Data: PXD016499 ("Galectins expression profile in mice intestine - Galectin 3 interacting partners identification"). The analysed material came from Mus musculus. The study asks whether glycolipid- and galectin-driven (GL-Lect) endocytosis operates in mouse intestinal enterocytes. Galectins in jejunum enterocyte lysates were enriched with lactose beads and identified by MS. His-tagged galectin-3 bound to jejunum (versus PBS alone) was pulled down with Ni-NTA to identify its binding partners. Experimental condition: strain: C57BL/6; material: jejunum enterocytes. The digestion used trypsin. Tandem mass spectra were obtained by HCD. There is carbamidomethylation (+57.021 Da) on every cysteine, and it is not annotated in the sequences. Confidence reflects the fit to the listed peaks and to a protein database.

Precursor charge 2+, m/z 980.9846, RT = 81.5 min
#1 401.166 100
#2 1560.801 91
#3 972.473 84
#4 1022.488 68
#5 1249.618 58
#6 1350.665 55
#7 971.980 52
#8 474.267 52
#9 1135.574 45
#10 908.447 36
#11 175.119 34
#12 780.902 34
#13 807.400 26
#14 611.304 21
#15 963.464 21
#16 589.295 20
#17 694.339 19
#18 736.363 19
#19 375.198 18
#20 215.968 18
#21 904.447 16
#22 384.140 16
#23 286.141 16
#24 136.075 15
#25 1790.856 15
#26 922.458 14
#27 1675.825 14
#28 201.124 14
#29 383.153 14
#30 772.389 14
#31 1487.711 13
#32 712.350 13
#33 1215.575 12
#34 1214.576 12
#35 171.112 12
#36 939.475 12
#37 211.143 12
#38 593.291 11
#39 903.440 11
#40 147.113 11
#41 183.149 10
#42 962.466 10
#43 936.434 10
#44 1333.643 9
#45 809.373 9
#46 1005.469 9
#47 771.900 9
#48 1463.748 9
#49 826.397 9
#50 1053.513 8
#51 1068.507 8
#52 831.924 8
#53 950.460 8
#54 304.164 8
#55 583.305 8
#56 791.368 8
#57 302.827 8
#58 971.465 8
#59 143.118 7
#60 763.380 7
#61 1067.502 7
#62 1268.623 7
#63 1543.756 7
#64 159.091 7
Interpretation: (+42.01)-KDDPLTNLNTAFDVAER (prob. 0.90)
Modified residues: acetylation on the N-terminus
Elemental formula: C84H133N23O31
Calculated mass: 1959.9538 Da
Precursor error: +0.4 ppm
Cleavages seen: 16 of 16
Protein: Alpha-actinin-1 (Actn1, Q7TPR4)
Position in protein: 198-214
Species: Mus musculus
Measured neutral mass: 1959.955 Da
Order not fixed by the main ion series: none
Matched peaks:
y(1) +R: 175.12
y(2) +E: 304.16
y(3) +A: 375.20
y(4) +V: 474.27
y(5) +D: 589.30
y(6) +F: 736.36
y(7) +A: 807.40
y(8) +T: 908.45
y(9) +N: 1022.49
y(10) +L: 1135.57
y(11) +N: 1249.62
y(12) +T: 1350.67
y(13) +L: 1463.75
y(14) +P: 1560.80
y(14)^2: 780.90
y(15) +D: 1675.83
y(16) +D: 1790.86
b(1) +(+42.01)-K: 171.11
b(2) +D: 286.14
b(3) +D: 401.17
b(5) +PL: 611.30
b(6) +T: 712.35
b(7) +N: 826.40
b(8) +L: 939.48
b(9) +N: 1053.51
b(13): 1487.71
y(9)-NH3: 1005.47
y(12)-NH3: 1333.64
y(14)-H2O^2: 771.90
y(14)-NH3^2: 772.39
b(3)-H2O: 383.15
b(3)-NH3: 384.14
b(5)-H2O: 593.29
b(6)-H2O: 694.34
b(7)-NH3: 809.37
b(8)-NH3: 922.46
a(1): 143.12
a(5): 583.31
precursor-H2O^2: 971.98
precursor-NH3^2: 972.47
int(PL-CO): 183.15
int(PL): 211.14